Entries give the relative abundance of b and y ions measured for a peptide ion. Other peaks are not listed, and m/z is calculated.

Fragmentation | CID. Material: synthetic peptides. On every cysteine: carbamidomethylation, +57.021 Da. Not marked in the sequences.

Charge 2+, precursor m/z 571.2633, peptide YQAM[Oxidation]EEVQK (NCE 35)
(995.414 6) b8
(978.456 3) y8
(867.355 5) b7
(850.398 100) y7
(779.360 16) y6
(768.287 3) b6
(639.244 3) b5
(632.325 10) y5
(510.202 4) b4
(503.282 6) y4
(489.732 8) y8^2+
(425.702 1) y7^2+
(374.240 6) y3
(363.166 8) b3
(292.129 38) b2
(275.171 15) y2

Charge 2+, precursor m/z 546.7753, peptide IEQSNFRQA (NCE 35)
(979.459 6) y8
(875.437 30) b7
(850.417 100) y7
(722.358 70) y6
(719.336 12) b6
(635.326 31) y5
(572.267 14) b5
(521.283 50) y4
(502.251 68) b8^2+
(490.233 15) y8^2+
(458.225 9) b4
(438.222 4) b7^2+
(425.712 75) y7^2+
(374.215 51) y3
(371.193 22) b3
(243.134 46) b2
(218.114 9) y2

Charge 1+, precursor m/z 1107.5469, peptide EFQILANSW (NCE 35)
(978.504 2) y8
(903.457 100) b8
(831.436 10) y7
(816.425 28) b7
(703.377 17) y6
(702.382 61) b6
(631.345 45) b5
(590.293 23) y5
(518.261 5) b4
(477.209 4) y4
(405.177 7) b3

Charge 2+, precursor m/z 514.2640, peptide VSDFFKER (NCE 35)
(928.452 9) y7
(853.409 7) b7
(841.420 23) y6
(726.393 21) y5
(724.366 1) b6
(596.271 5) b5
(579.325 30) y4
(464.730 100) y7^2+
(449.203 4) b4
(432.257 18) y3
(421.214 50) y6^2+
(363.700 24) y5^2+
(304.162 9) y2
(302.135 9) b3
(290.166 1) y4^2+
(187.108 5) b2
(175.119 14) y1

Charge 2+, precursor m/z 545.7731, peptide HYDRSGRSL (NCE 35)
(790.417 5) y7
(716.311 5) b6
(675.390 62) y6
(659.290 12) b5
(572.258 14) b4
(519.289 69) y5
(480.226 100) b8^2+
(477.244 12) y8^2+
(436.710 52) b7^2+
(432.257 10) y4
(416.156 90) b3
(395.712 31) y7^2+
(375.235 5) y3
(338.198 86) y6^2+
(301.130 43) b2
(219.134 10) y2